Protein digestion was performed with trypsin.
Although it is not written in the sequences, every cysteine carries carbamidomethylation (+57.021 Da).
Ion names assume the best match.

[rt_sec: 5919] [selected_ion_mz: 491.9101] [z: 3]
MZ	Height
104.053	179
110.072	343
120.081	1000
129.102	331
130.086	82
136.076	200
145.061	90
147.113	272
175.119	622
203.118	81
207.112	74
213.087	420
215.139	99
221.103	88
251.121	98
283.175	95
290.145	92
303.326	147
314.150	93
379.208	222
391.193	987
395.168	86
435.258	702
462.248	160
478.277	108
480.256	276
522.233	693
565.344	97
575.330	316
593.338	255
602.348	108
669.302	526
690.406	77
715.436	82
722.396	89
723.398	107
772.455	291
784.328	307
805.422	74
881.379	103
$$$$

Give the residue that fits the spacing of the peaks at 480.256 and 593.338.
It works out to 113.082, which fits leucine or isoleucine (L/I) (residue mass 113.084).

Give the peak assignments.
  175.12 y1
  290.15 y2
  391.19 y3
  522.23 y4
  669.30 y5
  784.33 y6
  881.38 y7
  379.21 b3
  480.26 b4
  593.34 b5
  805.42 b7
  462.25 b4-H2O
  575.33 b5-H2O
  565.34 a5
  213.09 PD internal
  215.14 TL internal
  104.05 M immonium
  110.07 H immonium
  120.08 F immonium

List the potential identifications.
LQHTLPDFMTDR (99%)

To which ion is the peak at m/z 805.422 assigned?
Assignment for m/z 805.422: b7, i.e. the first 7 residues (LQHTLPD), charge 1+.

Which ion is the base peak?
m/z 120.081 is due to F immonium, that is, the immonium ion of phenylalanine.

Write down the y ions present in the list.
y1, y2, y3, y4, y5, y6 and y7.

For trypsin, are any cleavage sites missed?
It has none.